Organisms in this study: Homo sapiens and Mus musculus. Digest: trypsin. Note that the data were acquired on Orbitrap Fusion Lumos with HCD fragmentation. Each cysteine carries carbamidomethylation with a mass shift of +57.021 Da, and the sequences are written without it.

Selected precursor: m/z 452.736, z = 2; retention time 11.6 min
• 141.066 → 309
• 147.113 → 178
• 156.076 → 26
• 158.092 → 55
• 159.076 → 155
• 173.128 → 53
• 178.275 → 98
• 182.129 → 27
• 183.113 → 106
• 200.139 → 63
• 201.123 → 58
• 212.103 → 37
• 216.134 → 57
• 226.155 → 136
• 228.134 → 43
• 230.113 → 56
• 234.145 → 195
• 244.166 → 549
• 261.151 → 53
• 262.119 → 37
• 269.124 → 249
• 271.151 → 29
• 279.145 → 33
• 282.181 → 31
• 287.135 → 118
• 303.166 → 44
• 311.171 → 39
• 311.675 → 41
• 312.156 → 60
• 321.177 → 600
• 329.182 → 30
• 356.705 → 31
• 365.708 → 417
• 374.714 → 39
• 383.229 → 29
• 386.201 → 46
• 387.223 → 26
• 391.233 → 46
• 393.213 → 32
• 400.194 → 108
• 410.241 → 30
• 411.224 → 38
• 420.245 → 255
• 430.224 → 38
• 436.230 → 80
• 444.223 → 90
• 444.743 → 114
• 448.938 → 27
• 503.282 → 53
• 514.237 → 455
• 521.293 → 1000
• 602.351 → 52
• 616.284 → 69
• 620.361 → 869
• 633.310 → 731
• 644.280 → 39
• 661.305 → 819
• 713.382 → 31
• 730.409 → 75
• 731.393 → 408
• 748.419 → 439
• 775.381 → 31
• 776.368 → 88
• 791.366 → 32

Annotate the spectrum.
{"y1": 147.113, "y2": 244.166, "y3": 391.233, "b2": 271.151, "b3": 400.194, "b4": 514.237, "b5": 661.305, "y2-H2O": 226.155, "b5-NH3": 644.280, "a5": 633.310, "prec-NH3++": 444.223}

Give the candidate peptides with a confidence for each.
1. RNENFPK: secure